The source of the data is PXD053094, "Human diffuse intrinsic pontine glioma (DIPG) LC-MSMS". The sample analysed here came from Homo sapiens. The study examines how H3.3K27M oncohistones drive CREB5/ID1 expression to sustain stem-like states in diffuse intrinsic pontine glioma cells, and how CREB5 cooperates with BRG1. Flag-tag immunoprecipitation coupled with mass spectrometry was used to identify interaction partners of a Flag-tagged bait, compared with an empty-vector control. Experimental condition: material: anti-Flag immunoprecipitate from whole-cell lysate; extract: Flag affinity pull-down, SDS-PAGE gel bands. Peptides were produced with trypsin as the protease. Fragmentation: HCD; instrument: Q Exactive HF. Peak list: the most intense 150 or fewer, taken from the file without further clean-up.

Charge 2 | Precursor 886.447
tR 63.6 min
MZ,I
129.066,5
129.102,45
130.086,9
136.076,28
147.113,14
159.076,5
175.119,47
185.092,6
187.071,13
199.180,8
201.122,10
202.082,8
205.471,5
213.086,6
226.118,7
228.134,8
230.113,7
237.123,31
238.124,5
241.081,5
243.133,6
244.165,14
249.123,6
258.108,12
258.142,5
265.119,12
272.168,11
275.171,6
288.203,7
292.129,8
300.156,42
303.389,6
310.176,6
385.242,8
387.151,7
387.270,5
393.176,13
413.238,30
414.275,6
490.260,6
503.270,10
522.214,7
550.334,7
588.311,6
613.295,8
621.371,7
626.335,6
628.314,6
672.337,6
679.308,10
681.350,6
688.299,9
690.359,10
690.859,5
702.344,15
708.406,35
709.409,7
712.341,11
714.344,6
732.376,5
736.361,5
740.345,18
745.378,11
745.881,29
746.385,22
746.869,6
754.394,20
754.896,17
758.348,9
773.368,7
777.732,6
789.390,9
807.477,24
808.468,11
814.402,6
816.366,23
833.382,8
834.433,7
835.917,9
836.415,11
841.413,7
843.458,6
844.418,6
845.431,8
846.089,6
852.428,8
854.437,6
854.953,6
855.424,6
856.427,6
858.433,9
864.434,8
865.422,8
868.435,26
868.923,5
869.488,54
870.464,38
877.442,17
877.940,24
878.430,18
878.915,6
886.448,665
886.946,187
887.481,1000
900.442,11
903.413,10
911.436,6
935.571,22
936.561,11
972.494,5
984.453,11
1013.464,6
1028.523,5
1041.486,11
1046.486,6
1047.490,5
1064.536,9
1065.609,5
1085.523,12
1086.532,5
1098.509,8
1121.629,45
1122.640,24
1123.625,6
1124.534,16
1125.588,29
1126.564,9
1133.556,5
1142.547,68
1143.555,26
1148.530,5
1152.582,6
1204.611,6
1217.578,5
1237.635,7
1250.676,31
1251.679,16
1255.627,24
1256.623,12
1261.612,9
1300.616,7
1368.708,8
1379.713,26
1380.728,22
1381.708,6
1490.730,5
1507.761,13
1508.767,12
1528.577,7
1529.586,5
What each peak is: 175.12 y1, 288.20 y2, 387.27 y3, 550.33 y4, 621.37 y5, 708.41 y6, 807.48 y7, 935.57 y8, 1121.63 y10, 1250.68 y11, 1379.71 y12, 690.36 y12^2, 1507.76 y13, 754.39 y13^2, 835.92 y14^2, 265.12 b2, 393.18 b3, 522.21 b4, 681.35 y12-H2O^2, 1490.73 y13-NH3, 745.38 y13-H2O^2, 745.88 y13-NH3^2, 1046.49 b9-H2O, 237.12 a2, 877.44 prec-H2O^2, 877.94 prec-NH3^2, 886.45 prec^2, 387.15 internal QEE, 136.08 imm(Y), 238.12 a2+i, 690.86 y12^2+i, 709.41 y6+i, 746.39 y13-NH3^2+i, 754.90 y13^2+i, 836.42 y14^2+i, 886.95 prec^2+i, 1047.49 b9-H2O+i, 1122.64 y10+i, 1251.68 y11+i, 1508.77 y13+i
First choice: TYQEEGEKVSAYVLR, 99%
Molecular formula: C78H122N20O27; Calculated mass: 1770.8788 Da; Matched intensity: 40%; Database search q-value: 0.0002; Protein: Paraneoplastic antigen Ma2 (PNMA2, Q9UL42); Species: Homo sapiens; Residues whose order the peaks leave open: G6-E7